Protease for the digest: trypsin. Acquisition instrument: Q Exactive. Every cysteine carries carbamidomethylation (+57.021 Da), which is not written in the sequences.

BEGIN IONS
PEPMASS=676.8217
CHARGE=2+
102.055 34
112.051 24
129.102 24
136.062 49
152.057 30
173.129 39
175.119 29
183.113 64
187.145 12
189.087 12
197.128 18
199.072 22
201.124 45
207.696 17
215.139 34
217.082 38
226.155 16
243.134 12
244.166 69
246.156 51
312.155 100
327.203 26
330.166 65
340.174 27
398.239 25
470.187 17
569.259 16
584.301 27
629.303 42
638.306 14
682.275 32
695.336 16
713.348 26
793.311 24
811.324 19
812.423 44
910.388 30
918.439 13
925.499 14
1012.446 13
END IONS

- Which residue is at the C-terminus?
  That is lysine (K).

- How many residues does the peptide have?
  It contains 12 residues.

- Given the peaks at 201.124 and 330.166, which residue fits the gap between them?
  Gap 129.042: glutamate (E), residue mass 129.043.

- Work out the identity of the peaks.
  244.166 y2 +PK, 682.275 y6, 811.324 y7 +E, 910.388 y8 +V, 201.124 b2 +IS, 330.166 b3 +E, 129.102 y1-18, 226.155 y2-18, 327.203 y3-98, 398.239 y4-98, 584.301 y6-98, 713.348 y7-98, 793.311 y7-18, 812.423 y8-98, 925.499 y9-98, 183.113 b2-18, 312.155 b3-18, 173.129 a2, 189.087 internal SE-28, 199.072 internal SE-18, 215.139 internal EI-28, 217.082 internal SE, 243.134 internal EI, 102.055 imm E

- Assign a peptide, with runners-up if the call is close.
  ISEIVEGEAT[Phospho]PK
Posterior probability: 99%

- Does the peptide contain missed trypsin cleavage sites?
  Zero.